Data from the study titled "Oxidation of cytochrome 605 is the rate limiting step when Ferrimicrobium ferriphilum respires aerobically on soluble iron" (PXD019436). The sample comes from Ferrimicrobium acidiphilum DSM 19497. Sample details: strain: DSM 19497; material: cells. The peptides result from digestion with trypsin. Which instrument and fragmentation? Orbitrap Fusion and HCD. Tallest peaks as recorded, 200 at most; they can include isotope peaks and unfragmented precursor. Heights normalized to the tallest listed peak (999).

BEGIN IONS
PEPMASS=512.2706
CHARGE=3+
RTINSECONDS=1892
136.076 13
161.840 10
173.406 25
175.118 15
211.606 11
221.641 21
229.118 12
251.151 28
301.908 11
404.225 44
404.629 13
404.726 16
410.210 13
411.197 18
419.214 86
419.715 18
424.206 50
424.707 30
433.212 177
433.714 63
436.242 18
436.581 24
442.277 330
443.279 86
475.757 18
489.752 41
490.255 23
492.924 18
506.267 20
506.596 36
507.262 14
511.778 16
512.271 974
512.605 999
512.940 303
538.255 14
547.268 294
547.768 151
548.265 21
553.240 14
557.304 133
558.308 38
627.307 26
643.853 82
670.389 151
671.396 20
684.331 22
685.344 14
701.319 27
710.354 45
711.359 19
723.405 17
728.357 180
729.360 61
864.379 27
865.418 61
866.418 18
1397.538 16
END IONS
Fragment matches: y1 (175.118), y4^2 (221.641), LD internal (229.118), HL internal (251.151), y7^2 (404.225), y7^2 13C (404.726), b7-H2O^2 (424.206), b7-H2O^2 13C (424.707), b7^2 (433.212), b7^2 13C (433.714), y11^3 (436.242), y4 (442.277), y4 13C (443.279), b8^2 (489.752), b8^2 13C (490.255), precursor-H2O^3 (506.267), precursor-NH3^3 (506.596), precursor^3 (512.271), precursor^3 13C (512.605), precursor^3 13C2 (512.940), b9-H2O^2 (538.255), b9^2 (547.268), b9^2 13C (547.768), b9^2 13C2 (548.265), y5 (557.304), y5 13C (558.308), b5 (627.307), y6 (670.389), y6 13C (671.396), b6-H2O (710.354), b6-H2O 13C (711.359), b6 (728.357), b6 13C (729.360), b7 (865.418), b7 13C (866.418)
Possible sequences:
1) (ac)-ADRELTHLDPLGR (confidence 0.99)
Modifications: acetylation on the N-terminus
Elemental formula: C65H107N21O22
Theoretical neutral mass: 1533.7900 Da
Precursor mass error: +0.0 ppm
Matched intensity: 90%
Bond coverage: 7 of 12
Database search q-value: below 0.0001
Protein: Cyclic pyranopterin monophosphate synthase (moaC, A0A0D8FXC7)
Position in protein: 2-14
Taxon: Ferrimicrobium acidiphilum